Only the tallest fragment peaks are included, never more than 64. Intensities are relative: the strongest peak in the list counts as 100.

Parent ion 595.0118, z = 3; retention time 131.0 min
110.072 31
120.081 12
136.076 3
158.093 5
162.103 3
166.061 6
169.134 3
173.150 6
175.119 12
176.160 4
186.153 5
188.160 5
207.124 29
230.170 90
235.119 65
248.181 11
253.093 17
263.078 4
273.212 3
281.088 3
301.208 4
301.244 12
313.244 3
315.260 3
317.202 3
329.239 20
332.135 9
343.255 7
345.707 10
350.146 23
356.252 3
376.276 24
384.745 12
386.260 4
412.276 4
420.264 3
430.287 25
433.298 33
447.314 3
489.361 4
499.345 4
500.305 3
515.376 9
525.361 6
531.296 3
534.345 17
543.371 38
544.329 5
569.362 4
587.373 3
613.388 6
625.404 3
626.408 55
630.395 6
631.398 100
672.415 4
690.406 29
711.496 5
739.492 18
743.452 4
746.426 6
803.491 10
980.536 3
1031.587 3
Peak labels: 376.28 y1 +K[TMT6plex], 433.30 y2 +G, 534.35 y3 +T, 631.40 y4 +P, 746.43 y5 +D, 980.54 y7 +PH, 329.24 b1 +[TMT6plex]-V, 430.29 b2 +T, 543.37 b3 +I, 690.41 b4 +M[Oxidation], 803.49 b5 +L, 613.39 y4-H2O, 412.28 b2-H2O, 525.36 b3-H2O, 626.41 b4-CH4SO, 739.49 b5-CH4SO, 301.24 a1, 515.38 a3, 207.12 internal-PH-CO, 235.12 internal-PH, 253.09 internal-HD, 350.15 internal-PHD, 110.07 H immonium, 230.17 intact tag
Shortlist:
1. [TMT6plex]-VTIM[Oxidation]LPHDPTGK[TMT6plex] | 99%
PTMs: a TMT 6/10/11-plex tag on the N-terminus, oxidation on M4 and a TMT 6/10/11-plex tag on K12; Theoretical neutral mass: 1782.0115 Da; Cleavages seen: 10 of 11; Residues the ladder does not order: P6-H7

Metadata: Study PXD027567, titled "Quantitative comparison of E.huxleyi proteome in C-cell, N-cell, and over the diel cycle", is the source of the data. The sample was sourced from Emiliania huxleyi. The protein sample was treated with trypsin for digestion. The measurements used Q Exactive HF as the mass spectrometer and HCD for fragmentation.